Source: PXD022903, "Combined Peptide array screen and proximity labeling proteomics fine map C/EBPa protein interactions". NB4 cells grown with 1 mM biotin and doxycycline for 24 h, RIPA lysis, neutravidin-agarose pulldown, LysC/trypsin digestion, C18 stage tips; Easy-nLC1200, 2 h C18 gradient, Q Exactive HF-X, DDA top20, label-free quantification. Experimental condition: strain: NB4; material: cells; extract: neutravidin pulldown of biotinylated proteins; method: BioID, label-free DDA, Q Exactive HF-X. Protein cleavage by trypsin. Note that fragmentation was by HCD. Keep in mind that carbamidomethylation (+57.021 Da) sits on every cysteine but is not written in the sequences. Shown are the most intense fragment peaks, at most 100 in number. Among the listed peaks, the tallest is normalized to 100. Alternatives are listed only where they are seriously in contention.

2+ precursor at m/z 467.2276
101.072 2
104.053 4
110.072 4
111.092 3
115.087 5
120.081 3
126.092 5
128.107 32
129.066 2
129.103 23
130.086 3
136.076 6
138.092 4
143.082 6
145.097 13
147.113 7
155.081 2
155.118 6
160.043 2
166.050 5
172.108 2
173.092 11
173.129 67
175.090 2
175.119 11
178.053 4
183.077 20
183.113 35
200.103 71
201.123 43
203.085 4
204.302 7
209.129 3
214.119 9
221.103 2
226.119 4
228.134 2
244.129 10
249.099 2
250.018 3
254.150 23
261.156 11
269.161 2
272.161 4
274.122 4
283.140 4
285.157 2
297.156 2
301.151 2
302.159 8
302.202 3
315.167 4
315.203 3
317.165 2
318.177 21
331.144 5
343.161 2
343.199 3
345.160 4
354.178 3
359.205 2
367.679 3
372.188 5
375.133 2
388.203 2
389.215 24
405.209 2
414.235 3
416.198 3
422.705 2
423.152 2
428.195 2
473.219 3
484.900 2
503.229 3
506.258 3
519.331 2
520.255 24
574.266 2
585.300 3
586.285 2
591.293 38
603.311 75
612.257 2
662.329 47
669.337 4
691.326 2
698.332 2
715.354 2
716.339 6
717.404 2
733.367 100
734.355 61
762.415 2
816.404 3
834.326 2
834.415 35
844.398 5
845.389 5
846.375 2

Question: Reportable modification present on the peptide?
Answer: No modifications to list.

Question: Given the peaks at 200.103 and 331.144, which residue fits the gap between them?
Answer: Observed difference: 131.041. Matching residue: methionine (M). Residue mass: 131.040.

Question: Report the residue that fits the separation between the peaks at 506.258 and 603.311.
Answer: With a residue mass of 97.053, proline (P) matches the gap of 97.053.

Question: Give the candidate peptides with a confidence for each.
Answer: AQMPTTER - 99%

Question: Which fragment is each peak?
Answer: 101.072 = imm Q, 104.053 = imm M, 172.108 = a2+, 175.119 = y1+, 183.077 = b2-NH3+, 200.103 = b2+, 302.159 = y5++, 331.144 = b3+, 367.679 = y6++, 405.209 = y3+, 422.705 = y7-H2O++, 428.195 = b4+, 506.258 = y4+, 585.300 = y5-H2O+, 586.285 = y5-NH3+, 603.311 = y5+, 716.339 = y6-H2O+, 734.355 = y6+, 844.398 = y7-H2O+, 845.389 = y7-NH3+